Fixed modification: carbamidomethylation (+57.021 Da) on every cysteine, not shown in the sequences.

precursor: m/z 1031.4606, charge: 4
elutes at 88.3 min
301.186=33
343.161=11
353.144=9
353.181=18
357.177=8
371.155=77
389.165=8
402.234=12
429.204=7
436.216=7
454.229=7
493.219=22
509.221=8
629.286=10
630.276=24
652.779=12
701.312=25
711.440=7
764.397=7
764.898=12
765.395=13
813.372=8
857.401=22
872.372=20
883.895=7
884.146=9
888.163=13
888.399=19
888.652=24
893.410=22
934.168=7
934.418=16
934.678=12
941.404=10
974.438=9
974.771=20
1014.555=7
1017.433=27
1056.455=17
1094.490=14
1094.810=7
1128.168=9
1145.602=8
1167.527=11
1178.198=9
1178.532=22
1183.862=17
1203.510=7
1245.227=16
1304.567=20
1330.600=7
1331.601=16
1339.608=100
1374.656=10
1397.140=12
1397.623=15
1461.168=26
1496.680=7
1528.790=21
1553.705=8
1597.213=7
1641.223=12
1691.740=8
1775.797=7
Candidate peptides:
* [+43.0058]-ASSTPSPATSSNAGADPNTTNLRPTTYDTWCGVAHGCTR	unlikely, 30%
Marked peaks:
493.219	y4
630.276	y5 +H
701.312	y6 +A
857.401	y8 +GV
429.204	y8²⁺
509.221	y9²⁺ +C
1203.510	y10 +W
1304.567	y11 +T
652.779	y11²⁺
941.404	y16²⁺
1339.608	y23²⁺
893.410	y23³⁺
1397.140	y24²⁺ +D
1461.168	y26²⁺ +GA
974.438	y26³⁺
1496.680	y27²⁺ +A
1597.213	y29²⁺ +SN
1183.862	y33³⁺
1245.227	y35³⁺ +PS
1017.433	b11
1330.600	b15
1553.705	b30²⁺
353.181	int. PSPA
357.177	int. SPAT
454.229	int. PSPAT
974.771	y26³⁺ iso1

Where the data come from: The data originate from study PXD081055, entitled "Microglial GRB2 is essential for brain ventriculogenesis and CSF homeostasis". Material from Mus musculus was analysed. Recorded for this sample: material: whole brain; genotype: microglia-specific Grb2 knockout (Cx3cr1-Cre Grb2 fl/fl); health: hydrocephalus. Digestion enzyme: trypsin. Tandem mass spectra were obtained on Q Exactive Plus by means of HCD fragmentation.